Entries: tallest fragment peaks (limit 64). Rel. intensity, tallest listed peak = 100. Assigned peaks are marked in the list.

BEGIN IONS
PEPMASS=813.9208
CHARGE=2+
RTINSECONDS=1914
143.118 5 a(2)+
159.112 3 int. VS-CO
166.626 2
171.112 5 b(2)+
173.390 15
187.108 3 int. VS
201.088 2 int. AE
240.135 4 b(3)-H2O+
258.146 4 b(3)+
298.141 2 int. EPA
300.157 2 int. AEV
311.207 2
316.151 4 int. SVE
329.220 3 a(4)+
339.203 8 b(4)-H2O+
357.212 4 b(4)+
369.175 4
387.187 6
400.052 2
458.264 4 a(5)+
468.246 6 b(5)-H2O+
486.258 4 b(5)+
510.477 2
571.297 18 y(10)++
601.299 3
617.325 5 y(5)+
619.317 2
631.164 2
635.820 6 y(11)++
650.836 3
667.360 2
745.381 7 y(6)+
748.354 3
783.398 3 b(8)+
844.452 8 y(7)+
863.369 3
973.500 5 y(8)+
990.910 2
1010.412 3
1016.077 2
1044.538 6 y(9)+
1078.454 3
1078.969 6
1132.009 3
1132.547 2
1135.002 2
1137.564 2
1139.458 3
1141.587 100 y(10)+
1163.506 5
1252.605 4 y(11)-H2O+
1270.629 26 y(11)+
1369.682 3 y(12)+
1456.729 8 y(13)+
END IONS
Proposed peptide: AVSVEPAEVQAEIER, 99%
PTMs: none; Monoisotopic mass: 1625.8261 Da; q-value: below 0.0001; Protein's organism: Ferrimicrobium acidiphilum; Neutral mass: 1625.827 Da; Order taken from the database: A1-V2, A11-R15

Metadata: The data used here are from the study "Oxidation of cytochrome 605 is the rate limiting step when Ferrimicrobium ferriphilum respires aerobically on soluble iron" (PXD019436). The sample was sourced from Ferrimicrobium acidiphilum DSM 19497. Sample details: run type: fraction series; strain: DSM 19497; material: cells; fraction: basic reverse phase fraction 04. Proteolysis: trypsin. The mass spectrometer used was Orbitrap Fusion, with HCD as the fragmentation method.